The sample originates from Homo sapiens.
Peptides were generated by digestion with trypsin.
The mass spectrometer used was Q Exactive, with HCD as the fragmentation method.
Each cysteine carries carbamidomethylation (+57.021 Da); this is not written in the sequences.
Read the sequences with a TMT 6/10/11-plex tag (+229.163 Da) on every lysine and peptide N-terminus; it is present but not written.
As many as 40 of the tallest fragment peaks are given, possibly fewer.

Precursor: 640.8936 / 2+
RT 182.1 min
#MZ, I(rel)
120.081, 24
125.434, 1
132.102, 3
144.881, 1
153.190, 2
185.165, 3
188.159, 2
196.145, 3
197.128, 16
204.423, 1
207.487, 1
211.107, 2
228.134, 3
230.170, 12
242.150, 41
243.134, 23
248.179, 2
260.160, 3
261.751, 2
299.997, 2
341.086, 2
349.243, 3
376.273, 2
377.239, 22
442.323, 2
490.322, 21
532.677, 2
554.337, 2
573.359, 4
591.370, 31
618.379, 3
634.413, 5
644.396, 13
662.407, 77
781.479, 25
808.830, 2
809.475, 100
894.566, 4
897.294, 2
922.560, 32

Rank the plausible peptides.
FLTAFLVQI
Certainty: 99%

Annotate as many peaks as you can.
120.081 = imm. F; 132.102 = y1; 228.134 = internal VQ; 230.170 = whole tag; 242.150 = y2-H2O; 243.134 = y2-NH3; 260.160 = y2; 349.243 = a1; 377.239 = b1; 490.322 = b2; 573.359 = b3-H2O; 591.370 = b3; 634.413 = a4; 644.396 = b4-H2O; 662.407 = b4; 781.479 = a5; 809.475 = b5; 894.566 = a6; 922.560 = b6

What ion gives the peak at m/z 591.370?
For m/z 591.370, the assignment is b3: the first 3 residues (FLT), charge 1+.

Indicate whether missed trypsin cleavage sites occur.
The peptide contains none.

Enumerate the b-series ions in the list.
b1, b2, b3, b4, b5 and b6.